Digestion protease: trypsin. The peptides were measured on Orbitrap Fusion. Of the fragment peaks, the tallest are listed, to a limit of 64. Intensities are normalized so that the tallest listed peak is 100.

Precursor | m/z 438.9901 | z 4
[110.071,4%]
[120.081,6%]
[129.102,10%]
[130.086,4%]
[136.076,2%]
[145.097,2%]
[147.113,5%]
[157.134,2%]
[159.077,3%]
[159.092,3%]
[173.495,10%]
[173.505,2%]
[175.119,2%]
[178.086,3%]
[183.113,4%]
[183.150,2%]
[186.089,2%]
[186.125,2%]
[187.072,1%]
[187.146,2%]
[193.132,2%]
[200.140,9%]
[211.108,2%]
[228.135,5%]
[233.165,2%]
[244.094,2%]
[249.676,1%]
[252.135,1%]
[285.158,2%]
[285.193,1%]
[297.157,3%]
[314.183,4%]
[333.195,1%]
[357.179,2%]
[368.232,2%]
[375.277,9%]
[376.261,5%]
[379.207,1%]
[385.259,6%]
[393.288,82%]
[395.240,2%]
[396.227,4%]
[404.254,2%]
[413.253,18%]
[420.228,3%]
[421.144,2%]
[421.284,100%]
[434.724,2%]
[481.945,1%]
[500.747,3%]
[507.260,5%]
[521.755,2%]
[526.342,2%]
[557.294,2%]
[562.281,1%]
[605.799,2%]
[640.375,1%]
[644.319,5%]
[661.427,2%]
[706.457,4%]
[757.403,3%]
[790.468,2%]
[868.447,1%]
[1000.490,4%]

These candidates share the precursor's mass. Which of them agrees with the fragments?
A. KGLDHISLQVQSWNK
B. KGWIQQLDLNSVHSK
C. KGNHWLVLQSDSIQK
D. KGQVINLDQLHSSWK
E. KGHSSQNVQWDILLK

D; KGQVINLDQLHSSWK. The matched b and y ions number 2 for A, 3 for B, 2 for C, 15 for D and 3 for E.

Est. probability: 99%
Peak assignments:
* 110.071 = imm(H)
* 129.102 = y1-H2O
* 130.086 = y1-NH3
* 147.113 = y1
* 159.092 = imm(W)
* 186.125 = b2
* 285.158 = GQV internal
* 297.157 = b3-NH3
* 314.183 = b3
* 333.195 = y2
* 357.179 = LDQ internal
* 368.232 = b7-H2O++
* 379.207 = y6++
* 385.259 = a4
* 395.240 = b4-H2O
* 396.227 = b4-NH3
* 413.253 = b4
* 420.228 = y3
* 434.724 = y7-NH3++
* 500.747 = y8++
* 507.260 = y4
* 526.342 = b5
* 557.294 = y9++
* 605.799 = y10-NH3++
* 640.375 = b6
* 644.319 = y5
* 757.403 = y6
* 868.447 = y7-NH3
* 1000.490 = y8